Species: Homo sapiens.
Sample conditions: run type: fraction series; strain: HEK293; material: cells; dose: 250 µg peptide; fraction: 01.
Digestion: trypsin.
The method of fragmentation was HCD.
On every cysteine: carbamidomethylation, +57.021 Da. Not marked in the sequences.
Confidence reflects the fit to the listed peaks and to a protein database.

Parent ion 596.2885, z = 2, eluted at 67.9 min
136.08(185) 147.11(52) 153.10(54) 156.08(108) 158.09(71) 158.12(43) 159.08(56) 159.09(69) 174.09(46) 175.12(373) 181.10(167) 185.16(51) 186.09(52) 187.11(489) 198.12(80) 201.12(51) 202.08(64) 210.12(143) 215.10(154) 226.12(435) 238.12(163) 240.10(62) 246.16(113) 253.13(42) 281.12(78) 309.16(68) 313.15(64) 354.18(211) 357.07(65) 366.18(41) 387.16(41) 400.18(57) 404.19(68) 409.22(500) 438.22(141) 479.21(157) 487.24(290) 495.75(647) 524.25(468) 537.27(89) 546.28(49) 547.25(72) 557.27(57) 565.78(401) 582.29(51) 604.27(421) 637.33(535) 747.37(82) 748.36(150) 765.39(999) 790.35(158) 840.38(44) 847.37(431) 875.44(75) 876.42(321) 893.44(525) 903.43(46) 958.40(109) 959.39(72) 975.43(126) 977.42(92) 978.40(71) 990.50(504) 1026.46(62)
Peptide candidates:
- (+43.01)-GTPQQIDYAR, 99%
Precursor error: -4.7 ppm
Explained intensity: 61%
Cleavages seen: 9 of 9
Protein match: Far upstream element-binding protein 1 (FUBP1, Q96AE4)
Residues: 431-440
Species: Homo sapiens
Measured neutral mass: 1190.562 Da
Order not shown by the fragments: none
Peak assignments: 136.08: imm Y, 158.09: y1-NH3, 174.09: a2, 175.12: y1, 198.12: int. PQ-CO, 202.08: b2, 226.12: int. PQ, 246.16: y2, 281.12: b3-H2O, 354.18: int. PQQ, 409.22: y3, 438.22: y7-H2O^2+, 487.24: y8-NH3^2+, 495.75: y8^2+, 524.25: y4, 537.27: y9-H2O^2+, 546.28: y9^2+, 582.29: int. PQQID, 637.33: y5, 747.37: y6-H2O, 748.36: y6-NH3, 765.39: y6, 875.44: y7-H2O, 876.42: y7-NH3, 893.44: y7, 990.50: y8